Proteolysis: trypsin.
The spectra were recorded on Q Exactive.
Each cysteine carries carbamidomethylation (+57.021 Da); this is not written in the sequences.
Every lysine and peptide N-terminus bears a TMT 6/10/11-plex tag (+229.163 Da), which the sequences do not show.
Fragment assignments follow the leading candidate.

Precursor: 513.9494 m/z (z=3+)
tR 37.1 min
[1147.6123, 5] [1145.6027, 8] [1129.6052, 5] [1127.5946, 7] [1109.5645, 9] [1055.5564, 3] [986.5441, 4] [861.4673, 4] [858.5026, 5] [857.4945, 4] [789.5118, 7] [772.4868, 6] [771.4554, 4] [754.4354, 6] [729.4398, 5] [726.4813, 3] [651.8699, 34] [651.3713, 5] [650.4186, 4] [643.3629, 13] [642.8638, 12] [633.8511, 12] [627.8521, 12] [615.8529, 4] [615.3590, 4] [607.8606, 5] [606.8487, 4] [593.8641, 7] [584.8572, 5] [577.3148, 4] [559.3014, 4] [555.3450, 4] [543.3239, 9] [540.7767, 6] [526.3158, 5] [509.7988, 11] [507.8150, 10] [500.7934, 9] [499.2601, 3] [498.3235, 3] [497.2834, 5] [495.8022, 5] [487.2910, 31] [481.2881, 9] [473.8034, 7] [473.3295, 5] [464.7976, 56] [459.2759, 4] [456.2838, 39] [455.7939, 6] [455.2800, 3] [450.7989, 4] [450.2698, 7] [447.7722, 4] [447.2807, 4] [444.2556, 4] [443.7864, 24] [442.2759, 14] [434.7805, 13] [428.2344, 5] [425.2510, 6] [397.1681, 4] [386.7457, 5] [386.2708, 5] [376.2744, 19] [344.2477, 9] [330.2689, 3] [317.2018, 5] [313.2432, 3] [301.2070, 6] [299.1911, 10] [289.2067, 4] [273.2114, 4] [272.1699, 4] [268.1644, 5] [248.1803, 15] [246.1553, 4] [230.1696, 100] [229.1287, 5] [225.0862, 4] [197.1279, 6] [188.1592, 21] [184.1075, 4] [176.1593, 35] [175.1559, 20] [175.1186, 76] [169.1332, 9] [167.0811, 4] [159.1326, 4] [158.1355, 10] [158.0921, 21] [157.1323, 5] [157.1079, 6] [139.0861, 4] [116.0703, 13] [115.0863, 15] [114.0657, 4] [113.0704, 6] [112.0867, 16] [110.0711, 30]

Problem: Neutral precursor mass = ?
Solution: By the relation M = (m/z − 1.00728) × 3, M is 1538.826 Da.

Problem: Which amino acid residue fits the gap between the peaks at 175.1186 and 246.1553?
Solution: Between the peaks lies a gap of 71.0367, matching alanine (A), for which the residue mass is 71.0371.

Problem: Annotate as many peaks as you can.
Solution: 175.1186 y1 +R | 246.1553 y2 +A | 442.2759 y4 +PV | 543.3239 y5 +T | 450.7989 y6^2+ +K | 507.8150 y8^2+ +GG | 397.1681 b1 +S[Phospho] | 499.2601 b5^2+ | 157.1079 y1-18 | 158.0921 y1-17 | 229.1287 y2-17 | 425.2510 y4-17 | 428.2344 b2-98 | 450.2698 b5-98^2+ | 500.7934 b6-98^2+ | 540.7767 b6-18^2+ | 481.2881 parent-98^3+ | 112.0867 immonium R-17 | 230.1696 tag ion

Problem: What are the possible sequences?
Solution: S[Phospho]EGGKTPVAR
Estimated probability: 0.99
Competing matches: none

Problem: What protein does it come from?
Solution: Inhibitor of nuclear factor kappa-B kinase-interacting protein (IKBIP, Q70UQ0), residues 24 to 33.

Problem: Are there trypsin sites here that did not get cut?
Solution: Cleavage did not occur after K5; the total is 1.

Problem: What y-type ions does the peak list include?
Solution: y1, y2, y4, y5, y6 and y8.